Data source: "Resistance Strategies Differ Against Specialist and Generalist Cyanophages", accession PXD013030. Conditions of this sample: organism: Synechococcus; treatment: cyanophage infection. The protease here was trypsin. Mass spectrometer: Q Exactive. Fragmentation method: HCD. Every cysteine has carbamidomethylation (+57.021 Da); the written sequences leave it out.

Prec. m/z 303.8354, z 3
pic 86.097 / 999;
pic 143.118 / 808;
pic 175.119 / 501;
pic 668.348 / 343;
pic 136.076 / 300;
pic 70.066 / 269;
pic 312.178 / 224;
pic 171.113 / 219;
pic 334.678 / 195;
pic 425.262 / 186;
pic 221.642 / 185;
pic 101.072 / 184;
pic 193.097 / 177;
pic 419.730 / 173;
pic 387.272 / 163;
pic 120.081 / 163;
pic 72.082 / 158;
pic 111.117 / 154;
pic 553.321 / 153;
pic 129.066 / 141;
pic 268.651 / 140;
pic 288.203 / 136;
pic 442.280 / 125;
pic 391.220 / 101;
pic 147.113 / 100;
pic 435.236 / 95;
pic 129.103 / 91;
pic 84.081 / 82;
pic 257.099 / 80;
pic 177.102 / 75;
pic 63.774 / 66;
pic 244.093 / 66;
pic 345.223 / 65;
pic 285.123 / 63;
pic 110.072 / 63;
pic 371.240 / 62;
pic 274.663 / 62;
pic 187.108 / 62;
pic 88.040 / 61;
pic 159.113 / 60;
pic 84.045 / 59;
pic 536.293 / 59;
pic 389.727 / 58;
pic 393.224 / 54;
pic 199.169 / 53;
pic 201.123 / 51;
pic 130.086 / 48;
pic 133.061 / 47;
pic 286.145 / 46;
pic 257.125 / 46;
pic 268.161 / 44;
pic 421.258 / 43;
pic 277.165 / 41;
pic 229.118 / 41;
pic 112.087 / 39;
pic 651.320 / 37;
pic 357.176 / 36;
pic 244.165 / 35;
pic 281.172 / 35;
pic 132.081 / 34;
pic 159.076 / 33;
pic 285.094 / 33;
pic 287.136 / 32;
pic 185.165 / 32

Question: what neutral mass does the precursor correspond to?
Computed: 908.484 Da. Method: (m/z − 1.00728) × 3.

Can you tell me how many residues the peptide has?
A total of 8 residues.

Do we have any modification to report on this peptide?
Modifications to report: none.

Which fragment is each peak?
86.097 is L/I immonium, 143.118 is internal GL-CO, 175.119 is y1, 668.348 is y5, 312.178 is y2, 171.113 is internal GL, 334.678 is y5²⁺, 425.262 is y3, 101.072 is a2, 419.730 is y7²⁺, 553.321 is y4, 129.066 is b2, 268.651 is y4-NH3²⁺, 391.220 is y6²⁺, 244.093 is internal DQ, 110.072 is H immonium, 88.040 is D immonium, 84.045 is Q-NH3 immonium, 536.293 is y4-NH3, 201.123 is internal LD-CO, 277.165 is y4²⁺, 229.118 is internal LD, 112.087 is R-NH3 immonium, 651.320 is y5-NH3, 357.176 is b4

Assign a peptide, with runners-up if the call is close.
AGLDQLHR
Conf.: very high, 99%

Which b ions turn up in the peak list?
b2 and b4.

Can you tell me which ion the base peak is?
m/z 86.097 = L/I immonium; the immonium ion of leucine or isoleucine.